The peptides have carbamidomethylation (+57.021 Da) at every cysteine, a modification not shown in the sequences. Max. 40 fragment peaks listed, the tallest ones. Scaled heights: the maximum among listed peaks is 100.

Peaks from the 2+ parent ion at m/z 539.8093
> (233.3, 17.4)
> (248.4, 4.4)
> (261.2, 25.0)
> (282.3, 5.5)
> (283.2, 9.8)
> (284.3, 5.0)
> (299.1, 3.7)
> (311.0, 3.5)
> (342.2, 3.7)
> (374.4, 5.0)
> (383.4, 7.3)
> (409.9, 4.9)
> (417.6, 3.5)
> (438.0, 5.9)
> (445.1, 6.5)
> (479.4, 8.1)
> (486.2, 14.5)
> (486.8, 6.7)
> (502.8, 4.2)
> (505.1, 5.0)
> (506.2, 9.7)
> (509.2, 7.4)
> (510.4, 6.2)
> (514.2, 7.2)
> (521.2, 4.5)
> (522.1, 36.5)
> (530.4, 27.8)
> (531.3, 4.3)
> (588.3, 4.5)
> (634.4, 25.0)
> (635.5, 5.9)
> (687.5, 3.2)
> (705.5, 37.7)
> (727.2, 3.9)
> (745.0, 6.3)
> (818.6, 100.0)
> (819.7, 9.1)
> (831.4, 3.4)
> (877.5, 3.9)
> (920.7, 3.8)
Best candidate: FIIASGELTK
Probability correct: 0.90
PTMs: none
Bond coverage: 4 of 9
Source protein: Rab GDP dissociation inhibitor (M408DRAFT_331163, A0A0C3B1H2)
Location: 79-88
Species: Serendipita vermifera
Precursor neutral mass: 1077.604 Da
Stretches of unproven order: F1-I2, S5-L8, T9-K10
What each peak is: 233.3 [a2]; 261.2 [b2]; 374.4 [b3]; 409.9 [y8^2]; 530.4 [y5-NH3]; 531.3 [y5-NH3 iso1]; 634.4 [y6]; 635.5 [y6 iso1]; 687.5 [y7-H2O]; 705.5 [y7]; 818.6 [y8]; 819.7 [y8 iso1]; 831.4 [b8]

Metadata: The specimen is from Serendipita vermifera MAFF 305830. Fungal material lysed in SDS buffer, proteins TCA-precipitated, denatured, reduced and trypsin-digested; peptides analysed by two-dimensional LC-MS/MS on an LTQ Orbitrap. Experimental condition: method: 2D LC-MS/MS, LTQ Orbitrap. The proteins had been digested by trypsin. MS2 resolution: low (0.5 m/z tolerance).